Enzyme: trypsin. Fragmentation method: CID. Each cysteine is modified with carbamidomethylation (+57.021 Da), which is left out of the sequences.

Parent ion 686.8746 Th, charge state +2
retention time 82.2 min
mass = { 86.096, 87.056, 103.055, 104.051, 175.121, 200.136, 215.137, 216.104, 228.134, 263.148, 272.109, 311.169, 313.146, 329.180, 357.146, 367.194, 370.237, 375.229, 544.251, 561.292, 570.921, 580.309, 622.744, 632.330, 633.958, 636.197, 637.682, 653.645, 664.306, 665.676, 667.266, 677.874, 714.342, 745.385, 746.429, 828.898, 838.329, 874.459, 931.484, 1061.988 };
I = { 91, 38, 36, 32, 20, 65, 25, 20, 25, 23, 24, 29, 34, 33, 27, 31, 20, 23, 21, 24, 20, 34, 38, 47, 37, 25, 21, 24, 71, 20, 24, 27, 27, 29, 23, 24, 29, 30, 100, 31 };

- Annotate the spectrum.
  86.096 is Imm-L/I, 87.056 is Imm-N, 175.121 is y1, 215.137 is b2, 311.169 is b3-H2O, 329.180 is b3, 375.229 is y3, 561.292 is y5, 632.330 is y6, 677.874 is prec-H2O^2, 874.459 is y8, 931.484 is y9

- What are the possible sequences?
  1. LTNLGEIADALSR | very high

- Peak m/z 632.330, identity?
  The ion y6 gives the peak at m/z 632.330; it corresponds to the last 6 residues (ADALSR), charge 1+.

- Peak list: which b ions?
  b2 and b3.